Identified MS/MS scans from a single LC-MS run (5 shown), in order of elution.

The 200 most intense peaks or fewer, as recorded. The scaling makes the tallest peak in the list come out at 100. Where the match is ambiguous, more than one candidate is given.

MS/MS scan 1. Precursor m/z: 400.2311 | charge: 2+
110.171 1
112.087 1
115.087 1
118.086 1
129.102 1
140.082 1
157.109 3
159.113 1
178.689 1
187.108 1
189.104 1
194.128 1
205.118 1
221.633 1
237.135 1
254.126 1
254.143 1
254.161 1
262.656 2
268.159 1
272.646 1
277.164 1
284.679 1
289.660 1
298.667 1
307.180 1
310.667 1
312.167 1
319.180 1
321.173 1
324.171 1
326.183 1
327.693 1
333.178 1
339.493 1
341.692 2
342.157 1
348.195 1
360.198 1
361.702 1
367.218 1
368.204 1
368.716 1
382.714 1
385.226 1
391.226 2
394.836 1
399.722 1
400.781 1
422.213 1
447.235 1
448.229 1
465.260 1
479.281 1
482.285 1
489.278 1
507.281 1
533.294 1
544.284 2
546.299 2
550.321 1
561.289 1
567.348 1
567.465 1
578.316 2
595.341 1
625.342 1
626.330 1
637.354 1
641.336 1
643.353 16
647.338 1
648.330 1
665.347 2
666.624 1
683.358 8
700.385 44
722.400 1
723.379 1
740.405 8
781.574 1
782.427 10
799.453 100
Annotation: imm R-NH3 (112.087), y1 (118.086), y2-H2O (187.108), y2 (205.118), b2-NH3 (237.135), b5-NH3 2+ (254.143), b2 (254.161), b5 2+ (262.656), b6-NH3 2+ (289.660), b7-NH3 2+ (333.178), b7 2+ (341.692), b4 (368.204), parent-H2O 2+ (391.226), y5 (489.278), b5-NH3 (507.281), y6 (546.299), a6 (567.348), b6-NH3 (578.316), b6 (595.341), y7-H2O (625.342), y7-NH3 (626.330), y7 (643.353), b7-NH3 (665.347), parent (799.453)
Suggested sequence: RPGGRASV (good)
Mass error: +2.0 ppm
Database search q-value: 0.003
Observed mass: 798.448 Da

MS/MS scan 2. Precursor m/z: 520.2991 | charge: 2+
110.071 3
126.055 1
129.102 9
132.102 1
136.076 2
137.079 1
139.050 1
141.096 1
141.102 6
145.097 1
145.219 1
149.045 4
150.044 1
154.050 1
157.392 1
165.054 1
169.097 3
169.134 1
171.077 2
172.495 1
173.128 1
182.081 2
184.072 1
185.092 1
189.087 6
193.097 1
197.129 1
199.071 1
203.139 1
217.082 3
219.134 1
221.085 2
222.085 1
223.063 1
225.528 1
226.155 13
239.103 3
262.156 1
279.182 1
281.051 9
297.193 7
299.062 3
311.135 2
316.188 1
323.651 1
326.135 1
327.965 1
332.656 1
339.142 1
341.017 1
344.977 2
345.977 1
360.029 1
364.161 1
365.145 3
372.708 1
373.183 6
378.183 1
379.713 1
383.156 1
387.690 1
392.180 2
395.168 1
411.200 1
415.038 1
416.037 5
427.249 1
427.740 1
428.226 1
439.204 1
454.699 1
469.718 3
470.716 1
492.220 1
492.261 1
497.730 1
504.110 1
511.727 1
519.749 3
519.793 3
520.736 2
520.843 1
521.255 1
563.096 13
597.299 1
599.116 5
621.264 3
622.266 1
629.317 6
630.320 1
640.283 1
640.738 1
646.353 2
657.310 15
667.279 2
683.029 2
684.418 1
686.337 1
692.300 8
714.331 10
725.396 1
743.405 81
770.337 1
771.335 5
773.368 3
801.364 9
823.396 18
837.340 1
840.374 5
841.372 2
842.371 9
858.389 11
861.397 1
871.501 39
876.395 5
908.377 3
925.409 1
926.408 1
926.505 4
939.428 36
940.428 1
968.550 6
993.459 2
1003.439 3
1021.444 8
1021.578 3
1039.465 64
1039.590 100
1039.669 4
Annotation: y1 (132.102), a2 (141.102), b2 (169.097), y2 (219.134), b3-H2O (279.182), b3 (297.193), y3 (316.188), y8-H2O 2+ (427.249), y8-NH3 2+ (427.740), internal-PSSR (428.226), y6 (646.353), y7-H2O (725.396), y7 (743.405), y8 (871.501), y9 (968.550), parent (1039.590)
Suggested sequence: APKPSSRPSL (firm)
Mass error: +1.4 ppm
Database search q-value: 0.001
Observed mass: 1038.584 Da

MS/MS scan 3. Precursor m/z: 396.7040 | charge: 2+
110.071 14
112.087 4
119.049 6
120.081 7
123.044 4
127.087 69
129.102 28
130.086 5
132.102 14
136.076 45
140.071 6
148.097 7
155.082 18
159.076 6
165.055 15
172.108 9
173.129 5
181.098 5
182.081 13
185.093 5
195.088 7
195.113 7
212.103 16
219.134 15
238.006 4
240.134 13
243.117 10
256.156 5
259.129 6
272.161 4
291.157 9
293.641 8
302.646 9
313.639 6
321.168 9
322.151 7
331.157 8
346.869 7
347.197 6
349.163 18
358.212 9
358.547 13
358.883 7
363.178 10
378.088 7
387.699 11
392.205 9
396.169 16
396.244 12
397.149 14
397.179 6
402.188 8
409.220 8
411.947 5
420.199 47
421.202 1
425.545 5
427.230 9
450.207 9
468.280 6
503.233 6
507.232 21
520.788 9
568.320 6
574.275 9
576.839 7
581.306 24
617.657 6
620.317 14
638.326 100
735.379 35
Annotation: imm H (110.071), a2 (127.087), y1 (132.102), b2 (155.082), internal-AS (159.076), internal-GH (195.088), b3 (212.103), y2 (219.134), b6-H2O 2+ (243.117), y3-H2O (272.161), y6 2+ (291.157), b8-H2O 2+ (322.151), b8 2+ (331.157), internal-GPGH (349.163), internal-PGHA (363.178), parent-H2O 2+ (387.699), y4-H2O (409.220), y4 (427.230), internal-PGHAS (450.207), b6 (503.233), b7 (574.275), y6 (581.306), y7-H2O (620.317), y7 (638.326), y8 (735.379)
Suggested sequence: GPGPGHASL (firm)
Mass error: +1.1 ppm
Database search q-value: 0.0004
Observed mass: 791.393 Da

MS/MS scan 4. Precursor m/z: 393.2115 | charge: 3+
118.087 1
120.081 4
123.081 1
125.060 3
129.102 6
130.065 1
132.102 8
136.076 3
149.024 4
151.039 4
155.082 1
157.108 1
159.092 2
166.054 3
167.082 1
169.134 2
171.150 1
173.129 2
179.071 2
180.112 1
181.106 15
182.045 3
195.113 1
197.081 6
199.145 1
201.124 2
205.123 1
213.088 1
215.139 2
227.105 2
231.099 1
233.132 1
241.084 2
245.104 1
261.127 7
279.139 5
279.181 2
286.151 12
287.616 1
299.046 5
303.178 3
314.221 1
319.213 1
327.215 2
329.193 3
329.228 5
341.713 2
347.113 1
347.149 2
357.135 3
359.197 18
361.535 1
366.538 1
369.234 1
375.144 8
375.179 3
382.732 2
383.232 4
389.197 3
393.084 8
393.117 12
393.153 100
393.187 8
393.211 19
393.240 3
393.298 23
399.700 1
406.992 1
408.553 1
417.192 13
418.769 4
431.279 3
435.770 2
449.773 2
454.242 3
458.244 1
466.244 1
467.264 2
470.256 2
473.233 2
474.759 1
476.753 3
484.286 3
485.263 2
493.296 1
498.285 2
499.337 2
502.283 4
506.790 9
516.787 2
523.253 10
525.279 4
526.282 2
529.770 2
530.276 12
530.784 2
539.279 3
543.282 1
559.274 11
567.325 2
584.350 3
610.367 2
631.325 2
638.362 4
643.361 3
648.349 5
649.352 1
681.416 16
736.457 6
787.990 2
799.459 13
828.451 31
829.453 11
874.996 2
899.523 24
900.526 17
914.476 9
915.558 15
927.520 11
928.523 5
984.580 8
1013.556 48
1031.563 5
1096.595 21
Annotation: y1 (166.054), b2 (286.151), a3 (389.197), parent 3+ (393.211), b3 (417.192), b7 2+ (449.773), a4 (502.283), b8 2+ (506.790), b4 (530.276), y5-CH4SO (584.350), y5-NH3 (631.325), b5 (643.361), y5 (648.349), y5 iso1 (649.352), b6 (799.459)
Suggested sequence: REMLIRVNM[+15.9949] (firm)
Mass error: +1.6 ppm
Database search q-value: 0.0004
Observed mass: 1176.613 Da

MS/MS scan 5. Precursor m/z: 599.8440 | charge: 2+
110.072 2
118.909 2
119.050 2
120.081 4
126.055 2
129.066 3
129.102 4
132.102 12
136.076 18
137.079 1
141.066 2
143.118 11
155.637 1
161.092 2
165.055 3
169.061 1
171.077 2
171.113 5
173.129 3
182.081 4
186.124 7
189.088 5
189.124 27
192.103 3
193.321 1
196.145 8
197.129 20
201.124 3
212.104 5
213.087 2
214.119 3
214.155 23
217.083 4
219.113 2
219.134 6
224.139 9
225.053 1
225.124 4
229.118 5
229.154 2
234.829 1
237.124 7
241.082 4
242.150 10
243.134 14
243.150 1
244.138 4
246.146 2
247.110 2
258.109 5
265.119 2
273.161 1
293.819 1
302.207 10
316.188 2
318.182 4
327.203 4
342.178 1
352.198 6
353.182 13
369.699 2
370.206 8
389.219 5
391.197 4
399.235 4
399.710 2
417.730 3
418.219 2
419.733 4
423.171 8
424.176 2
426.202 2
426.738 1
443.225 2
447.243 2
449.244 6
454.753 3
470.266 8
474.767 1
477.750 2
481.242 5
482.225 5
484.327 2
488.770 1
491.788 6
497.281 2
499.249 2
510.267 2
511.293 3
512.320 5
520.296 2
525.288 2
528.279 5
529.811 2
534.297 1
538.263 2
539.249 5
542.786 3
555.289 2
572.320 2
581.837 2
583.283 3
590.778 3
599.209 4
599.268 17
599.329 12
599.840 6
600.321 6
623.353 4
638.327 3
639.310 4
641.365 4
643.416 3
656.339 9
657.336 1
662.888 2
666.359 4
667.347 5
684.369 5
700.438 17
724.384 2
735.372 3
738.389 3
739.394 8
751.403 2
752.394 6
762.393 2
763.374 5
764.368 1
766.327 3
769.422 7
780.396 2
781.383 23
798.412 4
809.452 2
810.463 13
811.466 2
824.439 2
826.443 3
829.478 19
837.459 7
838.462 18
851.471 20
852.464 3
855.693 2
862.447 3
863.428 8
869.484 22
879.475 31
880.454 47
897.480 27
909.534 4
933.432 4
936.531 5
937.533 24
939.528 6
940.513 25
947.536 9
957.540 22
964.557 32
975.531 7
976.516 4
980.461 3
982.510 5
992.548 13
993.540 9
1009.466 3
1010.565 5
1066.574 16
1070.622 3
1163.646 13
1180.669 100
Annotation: y1 (132.102), y2-H2O (171.113), internal-GK (186.124), y2 (189.124), internal-NV (214.119), a2 (214.155), b2-H2O (224.139), b2-NH3 (225.124), b2 (242.150), internal-QE (258.109), y3 (302.207), internal-NVI (327.203), b3-H2O (352.198), b3-NH3 (353.182), b3 (370.206), b7-NH3 2+ (391.197), internal-GKNV (399.235), b7 2+ (399.710), internal-QEGK (443.225), b8 2+ (449.244), y9-H2O 2+ (470.266), b4-H2O (481.242), b4-NH3 (482.225), b4 (499.249), b10-H2O 2+ (525.288), b10 2+ (534.297), b5-H2O (538.263), b5-NH3 (539.249), parent 2+ (599.840), y6 (643.416), b6-H2O (666.359), b6-NH3 (667.347), b6 (684.369), y7 (700.438), b7-H2O (780.396), b7-NH3 (781.383), b7 (798.412), y8 (829.478), a8 (869.484), b8-H2O (879.475), b8-NH3 (880.454), b8 (897.480), y9-H2O (939.528), y9-NH3 (940.513), y9 (957.540), b9-H2O (992.548), b9 (1010.565), y10 (1070.622)
Suggested sequence: QLQEGKNVIGL (firm)
Mass error: +1.4 ppm
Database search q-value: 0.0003
Observed mass: 1197.673 Da

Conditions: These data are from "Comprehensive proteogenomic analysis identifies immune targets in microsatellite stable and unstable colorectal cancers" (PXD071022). Origin (species): Homo sapiens. The sample: material: primary tumor tissue (colon); clinical group: colorectal adenocarcinoma; extract: HLA class I peptides (W6/32 immunoprecipitation). No protease digestion was performed before the peptides were measured. Data were collected on Orbitrap Ascend.